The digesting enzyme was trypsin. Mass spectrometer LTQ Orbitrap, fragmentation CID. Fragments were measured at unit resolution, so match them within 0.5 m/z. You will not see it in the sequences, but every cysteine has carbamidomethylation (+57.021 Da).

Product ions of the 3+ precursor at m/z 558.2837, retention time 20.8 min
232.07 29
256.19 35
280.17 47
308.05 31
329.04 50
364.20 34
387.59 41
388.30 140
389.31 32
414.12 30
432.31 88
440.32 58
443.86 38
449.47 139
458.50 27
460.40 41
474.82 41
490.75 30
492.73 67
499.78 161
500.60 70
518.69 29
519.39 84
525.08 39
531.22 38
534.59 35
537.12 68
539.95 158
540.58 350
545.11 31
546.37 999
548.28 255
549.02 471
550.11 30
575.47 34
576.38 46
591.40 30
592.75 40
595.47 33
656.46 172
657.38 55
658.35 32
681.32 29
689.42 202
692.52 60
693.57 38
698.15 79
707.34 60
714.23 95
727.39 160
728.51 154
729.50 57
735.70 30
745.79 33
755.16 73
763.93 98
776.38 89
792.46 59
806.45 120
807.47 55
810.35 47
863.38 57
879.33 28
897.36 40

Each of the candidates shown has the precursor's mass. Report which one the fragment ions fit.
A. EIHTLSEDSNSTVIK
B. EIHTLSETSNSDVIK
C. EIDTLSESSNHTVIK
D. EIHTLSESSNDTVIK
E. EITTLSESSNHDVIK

Option D. Counting the matched b and y ions gives 9 for A, 9 for B, 5 for C, 17 for D and 3 for E.

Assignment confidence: high, 99%
Peak labels:
mz,ion
460.40,y4
575.47,y5 +D
689.42,y6 +N
776.38,y7 +S
863.38,y8 +S
432.31,y8++
540.58,y10++ +SE
681.32,b6
810.35,b7 +E
897.36,b8 +S
449.47,b8++